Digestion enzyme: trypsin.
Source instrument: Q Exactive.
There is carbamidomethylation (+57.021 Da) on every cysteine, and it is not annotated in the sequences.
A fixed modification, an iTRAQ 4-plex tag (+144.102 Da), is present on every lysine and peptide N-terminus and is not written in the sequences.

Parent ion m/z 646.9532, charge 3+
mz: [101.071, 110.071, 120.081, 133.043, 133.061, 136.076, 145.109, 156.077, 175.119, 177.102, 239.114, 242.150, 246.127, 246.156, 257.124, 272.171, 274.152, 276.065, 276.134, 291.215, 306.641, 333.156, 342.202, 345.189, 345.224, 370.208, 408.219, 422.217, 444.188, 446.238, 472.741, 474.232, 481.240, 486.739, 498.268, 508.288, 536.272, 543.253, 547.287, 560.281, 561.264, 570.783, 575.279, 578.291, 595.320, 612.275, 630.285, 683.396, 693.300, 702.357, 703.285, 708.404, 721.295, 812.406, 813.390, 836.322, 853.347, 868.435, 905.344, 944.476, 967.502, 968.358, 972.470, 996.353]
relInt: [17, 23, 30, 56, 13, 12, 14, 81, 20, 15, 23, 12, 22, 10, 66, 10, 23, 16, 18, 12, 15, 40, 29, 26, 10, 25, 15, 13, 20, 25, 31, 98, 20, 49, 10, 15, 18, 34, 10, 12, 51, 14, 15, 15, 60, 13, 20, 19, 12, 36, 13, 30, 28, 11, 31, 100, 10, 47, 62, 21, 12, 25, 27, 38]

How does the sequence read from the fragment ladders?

Given a precursor m/z of 646.9532 and a charge of 3+, the neutral mass equals 1937.838 Da.

Start at 19.018 (water plus a proton) and follow the y series from the C-terminus:
y1 156.077: +137.059 = H
y2 257.124: +101.047 = T
y3 370.208: +113.084 = L/I
y4 498.268: +128.060 = Q
y6 702.357: +204.089 = tentatively F + G, order unknown
Interval from the last y ion to the full peptide (MH+): 1236.49 = a stretch that the mass alone does not identify

Stepping through the b ions from the N-terminus, beginning from a proton (1.007):
b1 274.152: +273.145 = E with the terminal +144.10
b2 345.189: +71.037 = A
b3 474.232: +129.043 = E
b4 561.264: +87.032 = S
b5 721.295: +160.031 = C(+57.02)
b6 836.322: +115.027 = D
b7 996.353: +160.031 = C(+57.02)

b 996.353 plus y 702.357 differs from the neutral mass plus two protons by 241.14 = tentatively L/I + Q, order unknown

That gives EAESCDC[241.14][204.089]QLTH; these steps do not settle the rest. Mass does not tell L from I, so L stands for either.

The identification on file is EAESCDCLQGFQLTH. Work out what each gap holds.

LQ weighs 241.143, for the gap of 241.14.
GF weighs 204.090, for the gap of 204.089.
The whole peptide comes to 1937.837 Da, against 1937.838 measured.

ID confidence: 0.99
Marked peaks:
101.071	Imm-Q
110.071	Imm-H
120.081	Imm-F
133.043	Imm-C(cam)
145.109	tag ion
156.077	y1
239.114	y2-H2O
242.150	internal LQ
246.156	a1
257.124	y2
274.152	b1
276.065	internal CD
276.134	internal FQ
333.156	internal QGF
345.189	b2
370.208	y3
446.238	a3
474.232	b3
481.240	y4-NH3
498.268	y4
543.253	b4-H2O
561.264	b4
693.300	a5
702.357	y6
703.285	b5-H2O
721.295	b5
812.406	y7-H2O
813.390	y7-NH3
836.322	b6
968.358	a7
996.353	b7